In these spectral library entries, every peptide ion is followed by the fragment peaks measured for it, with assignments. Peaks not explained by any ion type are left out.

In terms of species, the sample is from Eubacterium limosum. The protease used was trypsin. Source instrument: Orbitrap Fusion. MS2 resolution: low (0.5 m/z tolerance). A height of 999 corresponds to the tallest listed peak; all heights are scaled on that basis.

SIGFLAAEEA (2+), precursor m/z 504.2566
201.0[201] b2 or y2-H2O;
219.1[94] y2;
348.2[100] y3;
405.2[284] b4;
406.1[91] b4 13C;
419.2[709] y4;
420.3[140] y4 13C;
490.2[825] y5;
491.1[117] y5 13C;
518.2[519] b5;
519.3[102] b5 13C;
571.2[100] b6-H2O;
589.3[999] b6;
590.3[377] b6 13C;
603.3[469] y6;
660.3[147] b7;
789.5[468] b8;
790.4[230] b8 13C;
918.4[297] b9
Certainty: high, 99%

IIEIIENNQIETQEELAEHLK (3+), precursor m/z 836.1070
338.2[22] b3-H2O;
356.1[158] b3;
357.2[32] b3 13C;
469.3[212] b4;
470.3[32] b4 13C;
526.4[24] y4;
582.3[75] b5;
583.4[29] b5 13C;
664.0[26] y11++;
680.2[89] y17+++;
711.4[77] b6;
712.3[31] b6 13C;
720.5[28] y12++;
761.0[338] y19+++ or b13-H2O++;
821.4[35] y7-H2O;
841.4[27] y14++;
898.6[349] y15++;
939.5[27] b8;
963.2[999] y16++;
1019.7[977] y17++;
1076.2[378] y18++;
1131.7[136] y19-H2O++;
1140.7[935] y19++
Certainty: high, 99%